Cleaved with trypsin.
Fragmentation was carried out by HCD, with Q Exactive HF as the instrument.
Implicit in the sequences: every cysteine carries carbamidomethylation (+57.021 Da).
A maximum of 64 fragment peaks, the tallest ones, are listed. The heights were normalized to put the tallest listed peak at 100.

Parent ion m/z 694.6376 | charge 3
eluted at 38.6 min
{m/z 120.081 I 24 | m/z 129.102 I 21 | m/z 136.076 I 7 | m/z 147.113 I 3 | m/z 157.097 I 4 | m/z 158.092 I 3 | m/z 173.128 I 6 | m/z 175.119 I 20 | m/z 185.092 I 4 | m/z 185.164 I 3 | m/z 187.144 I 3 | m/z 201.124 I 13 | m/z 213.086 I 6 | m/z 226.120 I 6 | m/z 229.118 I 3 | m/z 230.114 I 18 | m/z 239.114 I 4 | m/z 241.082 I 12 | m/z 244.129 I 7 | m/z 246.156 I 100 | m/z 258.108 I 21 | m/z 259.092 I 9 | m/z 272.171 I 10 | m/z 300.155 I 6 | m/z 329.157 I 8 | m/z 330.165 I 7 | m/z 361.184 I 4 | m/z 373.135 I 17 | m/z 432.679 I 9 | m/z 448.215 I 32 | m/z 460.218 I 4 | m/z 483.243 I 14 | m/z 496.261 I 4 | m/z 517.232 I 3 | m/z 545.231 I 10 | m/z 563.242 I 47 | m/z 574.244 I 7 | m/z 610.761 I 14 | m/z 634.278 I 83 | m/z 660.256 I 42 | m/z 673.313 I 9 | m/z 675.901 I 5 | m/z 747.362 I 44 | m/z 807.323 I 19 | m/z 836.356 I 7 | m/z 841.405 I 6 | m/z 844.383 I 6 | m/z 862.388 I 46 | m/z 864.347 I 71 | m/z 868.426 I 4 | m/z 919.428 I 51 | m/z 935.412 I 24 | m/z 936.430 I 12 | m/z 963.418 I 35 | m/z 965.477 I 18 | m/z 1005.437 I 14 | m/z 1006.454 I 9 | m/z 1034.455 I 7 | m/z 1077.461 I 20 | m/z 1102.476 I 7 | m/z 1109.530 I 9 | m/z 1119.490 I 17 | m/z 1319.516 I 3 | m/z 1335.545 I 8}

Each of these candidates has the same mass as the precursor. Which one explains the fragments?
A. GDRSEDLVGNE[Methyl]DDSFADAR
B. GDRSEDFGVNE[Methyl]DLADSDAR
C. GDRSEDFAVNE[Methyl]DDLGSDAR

B (GDRSEDFGVNE[Methyl]DLADSDAR). Looking at matched b and y ions, we get 6 for A, 19 for B and 8 for C.

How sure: 90%
Assignments:
mz,ion
120.081,immonium F
129.102,int(GV-CO)
157.097,int(GV)
158.092,y(1)-NH3
175.119,y(1)
201.124,int(DL-CO)
229.118,int(DL)
230.114,int(NE[Methyl]-CO)
241.082,int(E[Methyl]D-H2O)
246.156,y(2)
258.108,int(NE[Methyl])
259.092,int(E[Methyl]D)
300.155,int(DLA)
329.157,b(3)
361.184,y(3)
373.135,int(NE[Methyl]D)
432.679,b(8)++
448.215,y(4)
517.232,a(5)
545.231,b(5)
563.242,y(5)
610.761,b(11)++
634.278,y(6)
660.256,b(6)
747.362,y(7)
807.323,b(7)
836.356,a(8)
844.383,y(8)-H2O
862.388,y(8)
864.347,b(8)
963.418,b(9)
1077.461,b(10)
1119.490,y(10)
1335.545,b(12)